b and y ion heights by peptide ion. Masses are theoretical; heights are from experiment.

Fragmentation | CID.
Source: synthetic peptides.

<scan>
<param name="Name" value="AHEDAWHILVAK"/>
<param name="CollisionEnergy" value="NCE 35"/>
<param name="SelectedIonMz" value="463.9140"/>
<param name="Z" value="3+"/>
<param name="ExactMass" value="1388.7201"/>
<mass_to_charge>147.113 159.113 169.577 209.103 215.655 218.150 227.090 262.609 272.197 317.218 338.146 355.648 430.302 433.766 453.173 480.720 524.210 526.798 543.386 586.796 591.319 622.315 659.849 680.445 710.289 847.348 866.525 937.562 960.432 1052.589 1073.516 1172.585 1181.631</mass_to_charge>
<relInt>6.89 5.84 0.91 54.58 0.16 12.33 2.65 0.26 0.91 10.94 10.86 2.23 42.93 8.97 26.59 50.97 19.30 17.01 76.62 34.38 100.00 40.19 6.40 32.76 19.84 7.43 5.10 1.77 1.99 0.30 1.72 0.34 0.07</relInt>
<ann>"y1+" "y3++" "b3++" "b2+" "y4++" "y2+" "b4++" "b5++" "y5++" "y3+" "b3+" "b6++" "y4+" "y7++" "b4+" "b8++" "b5+" "y9++" "y5+" "b10++" "y10++" "b11++" "y11++" "y6+" "b6+" "b7+" "y7+" "y8+" "b8+" "y9+" "b9+" "b10+" "y10+"</ann>
</scan>

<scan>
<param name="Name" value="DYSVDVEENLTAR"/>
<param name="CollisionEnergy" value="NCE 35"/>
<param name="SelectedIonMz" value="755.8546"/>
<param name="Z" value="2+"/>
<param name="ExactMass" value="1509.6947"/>
<mass_to_charge>246.156 279.098 347.204 352.190 366.130 416.712 460.288 465.198 466.246 573.293 574.331 580.225 616.810 679.293 698.341 703.373 808.336 832.416 931.484 937.379 1046.511 1051.422 1145.580 1164.505 1232.612 1265.553 1336.590 1395.675</mass_to_charge>
<relInt>11.75 7.53 26.05 0.37 9.69 0.61 11.65 6.29 2.31 3.60 23.25 13.65 15.22 29.27 18.20 44.09 11.45 100.00 31.93 9.89 99.27 5.72 16.19 23.07 18.13 17.43 5.19 0.03</relInt>
<ann>"y2+" "b2+" "y3+" "y6++" "b3+" "y7++" "y4+" "b4+" "y8++" "y10++" "y5+" "b5+" "y11++" "b6+" "y12++" "y6+" "b7+" "y7+" "y8+" "b8+" "y9+" "b9+" "y10+" "b10+" "y11+" "b11+" "b12+" "y12+"</ann>
</scan>

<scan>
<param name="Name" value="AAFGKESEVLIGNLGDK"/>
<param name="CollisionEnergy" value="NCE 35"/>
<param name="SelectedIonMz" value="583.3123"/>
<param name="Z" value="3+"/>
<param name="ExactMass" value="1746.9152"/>
<mass_to_charge>238.137 262.140 290.150 302.158 319.161 346.174 347.171 358.701 410.695 415.243 432.245 460.230 464.777 475.266 516.772 529.298 546.288 573.314 601.824 603.310 604.309 637.335 658.846 691.341 701.383 715.388 716.394 729.894 743.899 801.412 803.428 820.384 829.478 838.946 919.452 928.546 1032.536 1145.620 1202.642 1458.780</mass_to_charge>
<relInt>0.09 4.93 0.40 0.56 4.58 0.30 0.53 11.85 2.06 9.84 2.53 17.16 3.28 2.81 44.38 3.63 12.59 100.00 10.50 80.37 22.96 1.54 2.23 2.07 3.25 6.30 38.04 3.12 17.46 7.64 5.27 5.68 6.61 0.67 16.96 0.39 16.41 0.20 0.05 0.03</relInt>
<ann>"b5++" "y2+" "b3+" "y6++" "y3+" "b7++" "b4+" "y7++" "b8++" "y8++" "y4+" "b9++" "y9++" "b5+" "b10++" "y10++" "y5+" "b11++" "b12++" "y6+" "b6+" "y12++" "b13++" "b7+" "y13++" "b14++" "y7+" "y14++" "b15++" "b16++" "y15++" "b8+" "y8+" "y16++" "b9+" "y9+" "b10+" "b11+" "b12+" "y14+"</ann>
</scan>

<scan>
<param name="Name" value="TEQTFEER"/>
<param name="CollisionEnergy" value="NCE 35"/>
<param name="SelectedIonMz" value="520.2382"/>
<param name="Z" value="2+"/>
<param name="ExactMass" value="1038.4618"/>
<mass_to_charge>175.119 231.098 290.640 304.162 341.164 359.156 405.193 433.204 460.204 469.714 580.273 607.272 681.320 736.315 809.379 865.357 938.421</mass_to_charge>
<relInt>2.82 33.59 1.18 14.49 1.43 9.35 24.37 17.76 10.53 1.60 23.66 5.33 48.36 3.88 100.00 2.24 0.90</relInt>
<ann>"y1+" "b2+" "y4++" "y2+" "y5++" "b3+" "y6++" "y3+" "b4+" "y7++" "y4+" "b5+" "y5+" "b6+" "y6+" "b7+" "y7+"</ann>
</scan>